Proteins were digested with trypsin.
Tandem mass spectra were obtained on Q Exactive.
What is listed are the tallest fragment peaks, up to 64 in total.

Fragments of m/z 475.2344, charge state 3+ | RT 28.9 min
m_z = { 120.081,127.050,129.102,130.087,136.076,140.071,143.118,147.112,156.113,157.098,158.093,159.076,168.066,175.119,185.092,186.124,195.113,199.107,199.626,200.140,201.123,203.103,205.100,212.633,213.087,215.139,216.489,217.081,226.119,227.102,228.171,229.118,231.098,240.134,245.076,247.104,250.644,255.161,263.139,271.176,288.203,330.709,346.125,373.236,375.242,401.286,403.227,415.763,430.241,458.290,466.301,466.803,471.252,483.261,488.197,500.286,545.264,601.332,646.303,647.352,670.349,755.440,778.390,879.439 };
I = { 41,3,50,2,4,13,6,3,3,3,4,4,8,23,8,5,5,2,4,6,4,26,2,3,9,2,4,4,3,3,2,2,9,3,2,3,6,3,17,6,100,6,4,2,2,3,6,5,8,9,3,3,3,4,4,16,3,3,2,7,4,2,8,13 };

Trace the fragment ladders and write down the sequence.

Precursor neutral mass is 1422.681 Da (m/z 475.2344, charge state 3+).

Beginning at water plus a proton (19.018), read the y ions from the C-terminus:
y1 175.119: +156.101 = R
y2 288.203: +113.084 = L/I
y3 403.227: +115.024 = D
y4 500.286: +97.059 = P
y5 647.352: +147.066 = F
y6 778.390: +131.038 = M
y7 879.439: +101.049 = T
Subtracting the last y ion from MH+: 544.25 = residues left unassigned

b ladder from the N-terminus, baseline proton = 1.007:
b2 231.098: +230.091 = a gap, perhaps E + T, or M + V
b3 346.125: +115.027 = D
b 646.303: +300.178 = residues left unassigned

From b 346.125, y 879.439 and the neutral mass: 199.13 = a gap, perhaps A + K

That gives [230.091]D[199.13]TMFPDLR; these steps do not settle the rest. I and L are not distinguished.

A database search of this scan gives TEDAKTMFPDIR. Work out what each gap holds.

230.091 = TE (calculated 230.090)
199.13 = AK (calculated 199.132)
Total: 1422.681 Da calculated, 1422.681 Da from the precursor.

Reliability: 0.99
Annotation:
288.203,y2
120.081,imm(F)
203.103,a2
175.119,y1
500.286,y4
879.439,y7
231.098,b2
213.087,b2-H2O
778.390,y6
647.352,y5
271.176,y2-NH3
250.644,y4²⁺
403.227,y3
200.140,int(AK)
483.261,y4-NH3
201.123,int(DI-CO)
158.093,y1-NH3
346.125,b3
217.081,int(ED-CO)
646.303,b6
245.076,int(ED)
229.118,int(DI)